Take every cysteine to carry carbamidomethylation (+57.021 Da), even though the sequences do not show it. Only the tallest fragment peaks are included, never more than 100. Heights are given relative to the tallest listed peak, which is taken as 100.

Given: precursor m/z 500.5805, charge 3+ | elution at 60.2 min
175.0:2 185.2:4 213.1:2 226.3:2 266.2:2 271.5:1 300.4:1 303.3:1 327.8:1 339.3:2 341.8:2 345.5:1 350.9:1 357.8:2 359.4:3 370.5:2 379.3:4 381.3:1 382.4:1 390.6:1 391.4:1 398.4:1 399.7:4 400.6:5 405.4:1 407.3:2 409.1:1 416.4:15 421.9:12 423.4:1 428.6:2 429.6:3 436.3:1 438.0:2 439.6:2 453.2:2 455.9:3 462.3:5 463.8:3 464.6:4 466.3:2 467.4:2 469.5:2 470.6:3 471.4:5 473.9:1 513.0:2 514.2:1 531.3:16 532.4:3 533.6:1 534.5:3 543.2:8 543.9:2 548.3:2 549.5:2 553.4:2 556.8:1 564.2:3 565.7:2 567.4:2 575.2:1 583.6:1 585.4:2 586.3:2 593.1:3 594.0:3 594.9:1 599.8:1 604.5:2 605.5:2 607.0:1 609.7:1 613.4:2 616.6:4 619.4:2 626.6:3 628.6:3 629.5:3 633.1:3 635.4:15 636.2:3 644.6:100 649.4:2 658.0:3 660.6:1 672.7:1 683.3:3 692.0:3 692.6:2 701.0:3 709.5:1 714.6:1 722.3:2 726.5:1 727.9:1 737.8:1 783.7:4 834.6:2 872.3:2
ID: VITTHSSGWDGSPR (confidence 99%)
Modifications: none
Molecular formula: C64H98N20O22
Intensity explained: 46%
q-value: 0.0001
Source protein: MAP6 domain-containing protein 1 (MAP6D1, Q0P591)
Residues the ladder does not order: T3-G8, G11-R14
Marked peaks: 644.6: y12^2; 531.3: y5; 416.4: y4; 635.4: y12-H2O^2; 543.2: b10^2 or y10^2; 185.2: a2; 783.7: b8; 701.0: y13^2; 532.4: y5 isotope

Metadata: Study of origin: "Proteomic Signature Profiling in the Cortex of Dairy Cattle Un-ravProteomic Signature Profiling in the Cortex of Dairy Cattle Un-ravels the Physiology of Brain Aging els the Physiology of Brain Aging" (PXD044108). The biological source of the sample is Bos taurus. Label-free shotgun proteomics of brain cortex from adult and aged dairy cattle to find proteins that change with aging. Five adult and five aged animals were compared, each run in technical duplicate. Experimental condition: material: brain cortex; health: healthy; treatment: aged (16-24 years). Protease for the digest: trypsin. Which instrument and fragmentation? LTQ Orbitrap and CID. Fragment tolerance: 0.5 m/z.